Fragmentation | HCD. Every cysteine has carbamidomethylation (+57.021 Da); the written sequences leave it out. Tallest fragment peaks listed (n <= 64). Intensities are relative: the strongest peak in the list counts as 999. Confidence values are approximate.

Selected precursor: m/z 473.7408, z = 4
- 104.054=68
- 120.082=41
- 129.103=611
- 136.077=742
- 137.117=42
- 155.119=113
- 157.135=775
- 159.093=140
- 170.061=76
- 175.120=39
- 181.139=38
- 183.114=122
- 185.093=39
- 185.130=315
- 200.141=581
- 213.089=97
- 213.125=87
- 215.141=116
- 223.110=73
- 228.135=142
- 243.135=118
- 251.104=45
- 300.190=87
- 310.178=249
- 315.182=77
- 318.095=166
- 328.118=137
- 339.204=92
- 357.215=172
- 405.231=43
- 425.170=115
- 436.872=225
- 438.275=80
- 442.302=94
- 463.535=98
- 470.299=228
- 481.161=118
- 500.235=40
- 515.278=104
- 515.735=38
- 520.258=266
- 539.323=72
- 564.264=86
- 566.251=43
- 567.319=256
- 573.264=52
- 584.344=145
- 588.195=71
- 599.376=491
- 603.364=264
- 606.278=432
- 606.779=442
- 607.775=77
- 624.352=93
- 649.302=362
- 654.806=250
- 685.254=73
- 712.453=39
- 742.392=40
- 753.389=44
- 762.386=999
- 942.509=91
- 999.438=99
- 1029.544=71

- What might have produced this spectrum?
  KVEINPPDDMEWKKY (99%)

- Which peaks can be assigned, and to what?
  - 310.178: y2
- 438.275: y3
- 624.352: y4
- 753.389: y5
- 500.235: y7^2
- 606.278: y9^2
- 654.806: y10^2
- 436.872: y10^3
- 357.215: b3
- 470.299: b4
- 584.344: b5
- 339.204: b3-H2O
- 567.319: b5-NH3
- 442.302: a4
- 328.118: PDD internal
- 425.170: PPDD internal
- 685.254: PPDDME internal
- 104.054: M immonium
- 136.077: Y immonium
- 159.093: W immonium
- 606.779: y9^2 iso1

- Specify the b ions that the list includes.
  b3, b4 and b5.